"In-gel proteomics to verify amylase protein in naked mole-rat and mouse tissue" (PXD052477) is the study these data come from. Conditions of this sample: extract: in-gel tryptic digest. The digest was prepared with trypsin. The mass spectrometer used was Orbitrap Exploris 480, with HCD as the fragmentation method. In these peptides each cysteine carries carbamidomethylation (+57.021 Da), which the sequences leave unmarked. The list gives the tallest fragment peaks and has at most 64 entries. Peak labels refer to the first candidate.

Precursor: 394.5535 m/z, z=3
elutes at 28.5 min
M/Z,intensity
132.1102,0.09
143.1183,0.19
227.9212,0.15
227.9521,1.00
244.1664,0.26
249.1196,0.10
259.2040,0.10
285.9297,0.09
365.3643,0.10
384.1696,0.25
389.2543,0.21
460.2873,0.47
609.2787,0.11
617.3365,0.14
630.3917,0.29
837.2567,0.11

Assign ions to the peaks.
  389.2543 y3
  460.2873 y4
  630.3917 y6
  384.1696 b3
  609.2787 b6

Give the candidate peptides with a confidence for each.
1. VHM(+15.99)PAGLATLR | firm

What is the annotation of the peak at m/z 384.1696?
m/z 384.1696 is labelled b3, which refers to the first 3 residues (VHM), charge 1+.